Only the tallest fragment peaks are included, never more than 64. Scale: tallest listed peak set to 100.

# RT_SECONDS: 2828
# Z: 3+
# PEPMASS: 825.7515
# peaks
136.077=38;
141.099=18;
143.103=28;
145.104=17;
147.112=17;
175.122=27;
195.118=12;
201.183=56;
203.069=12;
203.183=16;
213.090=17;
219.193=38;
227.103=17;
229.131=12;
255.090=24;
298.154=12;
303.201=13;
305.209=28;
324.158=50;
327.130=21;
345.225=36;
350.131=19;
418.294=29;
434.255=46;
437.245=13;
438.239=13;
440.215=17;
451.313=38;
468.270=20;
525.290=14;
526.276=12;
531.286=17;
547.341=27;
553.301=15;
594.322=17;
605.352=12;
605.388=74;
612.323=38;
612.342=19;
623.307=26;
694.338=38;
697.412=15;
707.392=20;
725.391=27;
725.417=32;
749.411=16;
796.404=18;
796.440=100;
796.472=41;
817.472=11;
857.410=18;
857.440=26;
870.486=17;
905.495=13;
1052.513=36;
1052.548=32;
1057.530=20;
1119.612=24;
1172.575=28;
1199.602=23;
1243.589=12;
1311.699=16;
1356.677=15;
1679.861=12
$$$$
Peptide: [+304.2054]-YGSLAPPELADSLYYADVAR
Est. probability: 99%
PTMs: an iTRAQ 8-plex tag on the N-terminus
Chemical formula: C106[13C]7H171N26[15N]O35
Monoisotopic mass: 2474.2636 Da
Mass error: -12.5 ppm
Intensity explained: 34%
Bonds covered: 13 of 19
Order not shown by the fragments: P6-E8, S12-L13, A16-D17, V18-A19
Identified fragments: imm Y = 136.08; y1 = 175.12; y2-17 = 229.13; y3 = 345.23; internal YAD = 350.13; internal LYY = 440.22; b1 = 468.27; b2 = 525.29; y5 = 531.29; b3-18 = 594.32; b3 = 612.32; b4-18 = 707.39; b4 = 725.42; b5 = 796.44; y7 = 857.41; y9 = 1057.53; b8 = 1119.61; y10 = 1172.58; y11 = 1243.59; y12 = 1356.68; y15 = 1679.86

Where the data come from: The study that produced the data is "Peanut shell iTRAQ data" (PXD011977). Sample: Arachis hypogaea. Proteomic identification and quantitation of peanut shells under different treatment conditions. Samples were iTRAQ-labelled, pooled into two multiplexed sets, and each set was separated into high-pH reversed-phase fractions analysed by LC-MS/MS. The sample: run type: fraction series; material: shell; extract: high-pH reversed-phase peptide fraction; itraq channels: mixed treatment conditions. The digesting enzyme was trypsin. The peptides were measured on TripleTOF 5600.